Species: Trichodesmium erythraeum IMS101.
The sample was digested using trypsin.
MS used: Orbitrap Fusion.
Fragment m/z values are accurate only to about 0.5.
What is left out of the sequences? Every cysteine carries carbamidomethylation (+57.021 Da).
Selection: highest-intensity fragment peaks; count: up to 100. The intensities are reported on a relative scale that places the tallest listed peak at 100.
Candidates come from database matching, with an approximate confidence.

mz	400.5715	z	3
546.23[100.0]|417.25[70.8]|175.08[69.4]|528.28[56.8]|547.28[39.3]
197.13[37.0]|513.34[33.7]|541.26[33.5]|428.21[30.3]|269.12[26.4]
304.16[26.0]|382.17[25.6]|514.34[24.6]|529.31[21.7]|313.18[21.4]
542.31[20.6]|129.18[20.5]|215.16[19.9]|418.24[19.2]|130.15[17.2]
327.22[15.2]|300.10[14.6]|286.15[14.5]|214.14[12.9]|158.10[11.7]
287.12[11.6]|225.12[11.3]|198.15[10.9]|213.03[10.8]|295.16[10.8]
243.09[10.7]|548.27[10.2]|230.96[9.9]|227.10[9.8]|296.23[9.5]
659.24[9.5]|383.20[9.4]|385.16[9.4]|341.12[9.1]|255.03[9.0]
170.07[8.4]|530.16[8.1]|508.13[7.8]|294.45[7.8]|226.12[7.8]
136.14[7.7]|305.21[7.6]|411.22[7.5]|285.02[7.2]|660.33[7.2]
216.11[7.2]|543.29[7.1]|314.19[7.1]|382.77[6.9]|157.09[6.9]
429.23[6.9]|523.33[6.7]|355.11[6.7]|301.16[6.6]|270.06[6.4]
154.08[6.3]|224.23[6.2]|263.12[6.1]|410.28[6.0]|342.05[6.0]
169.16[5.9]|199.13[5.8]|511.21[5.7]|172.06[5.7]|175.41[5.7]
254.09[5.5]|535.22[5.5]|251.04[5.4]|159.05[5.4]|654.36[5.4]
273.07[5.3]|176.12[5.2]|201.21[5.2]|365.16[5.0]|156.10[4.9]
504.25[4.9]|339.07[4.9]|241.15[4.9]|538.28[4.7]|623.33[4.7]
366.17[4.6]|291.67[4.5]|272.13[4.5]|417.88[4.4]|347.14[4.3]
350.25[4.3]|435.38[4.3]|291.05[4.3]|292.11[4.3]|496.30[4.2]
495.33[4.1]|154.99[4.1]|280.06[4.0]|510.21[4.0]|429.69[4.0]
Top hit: KIADLLELER (confident, 99%)
Chemical formula: C53H94N14O17
Error: +0.4 ppm
Matched intensity: 40%
Bond coverage: 7 of 9
Taxon: Trichodesmium erythraeum
Fragment ions:
546.23: y4
417.25: y3
175.08: y1
547.28: y4 isotope
513.34: b9 2+
541.26: b5
428.21: b4
304.16: y2
313.18: b3
286.15: y2-H2O
214.14: a2
158.10: y1-NH3
225.12: b2-NH3
295.16: b3-H2O
659.24: y5
429.23: b4 isotope
654.36: b6